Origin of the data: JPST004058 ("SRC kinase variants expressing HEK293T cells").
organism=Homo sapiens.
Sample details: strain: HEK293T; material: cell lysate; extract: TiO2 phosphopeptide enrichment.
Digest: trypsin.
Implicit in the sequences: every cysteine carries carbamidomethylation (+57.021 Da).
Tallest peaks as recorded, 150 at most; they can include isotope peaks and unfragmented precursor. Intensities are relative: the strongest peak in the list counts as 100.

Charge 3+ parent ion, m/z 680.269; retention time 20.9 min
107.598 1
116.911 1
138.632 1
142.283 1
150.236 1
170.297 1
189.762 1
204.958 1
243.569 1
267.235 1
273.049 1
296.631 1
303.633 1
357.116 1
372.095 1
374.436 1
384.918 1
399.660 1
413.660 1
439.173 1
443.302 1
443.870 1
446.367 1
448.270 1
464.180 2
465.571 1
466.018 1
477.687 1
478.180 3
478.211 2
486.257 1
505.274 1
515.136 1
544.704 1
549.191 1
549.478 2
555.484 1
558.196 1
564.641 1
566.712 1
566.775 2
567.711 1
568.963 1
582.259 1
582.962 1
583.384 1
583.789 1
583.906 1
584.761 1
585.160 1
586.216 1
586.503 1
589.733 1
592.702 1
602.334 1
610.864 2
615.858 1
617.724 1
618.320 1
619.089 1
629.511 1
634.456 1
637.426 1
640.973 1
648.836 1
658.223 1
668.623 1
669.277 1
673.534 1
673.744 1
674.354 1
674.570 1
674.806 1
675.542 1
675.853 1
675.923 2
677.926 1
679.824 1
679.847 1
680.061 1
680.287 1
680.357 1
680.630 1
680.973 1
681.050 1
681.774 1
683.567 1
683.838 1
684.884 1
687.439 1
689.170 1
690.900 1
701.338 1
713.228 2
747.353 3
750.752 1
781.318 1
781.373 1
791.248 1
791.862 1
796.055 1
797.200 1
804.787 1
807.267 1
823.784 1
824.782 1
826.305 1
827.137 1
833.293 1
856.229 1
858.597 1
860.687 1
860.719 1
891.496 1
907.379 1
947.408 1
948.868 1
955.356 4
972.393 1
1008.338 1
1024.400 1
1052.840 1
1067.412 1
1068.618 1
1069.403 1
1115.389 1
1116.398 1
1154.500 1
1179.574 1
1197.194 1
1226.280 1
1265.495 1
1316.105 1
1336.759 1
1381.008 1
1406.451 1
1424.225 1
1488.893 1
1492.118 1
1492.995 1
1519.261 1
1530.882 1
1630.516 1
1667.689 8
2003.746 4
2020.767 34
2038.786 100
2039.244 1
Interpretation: QY(+79.97)SDRLECCENEVEK
Posterior probability: 0.60
Other candidates: none
Fragment ions: 2038.786 -> p, 1667.689 -> y13, 955.356 -> b7-17, 747.353 -> y6, 478.180 -> b7-17^2, 713.228 -> b5-17, 357.116 -> b5-17^2, 826.305 -> b6-17, 413.660 -> b6-17^2, 566.712 -> b8^2, 558.196 -> b8-17^2, 477.687 -> b7-18^2, 589.733 -> y9-18^2, 1115.389 -> b8-17, 618.320 -> y5, 1067.412 -> y8, 823.784 -> b12-18^2, 907.379 -> y7, 372.095 -> b2, 486.257 -> y4-18, 972.393 -> b7, 1116.398 -> b8-17 iso1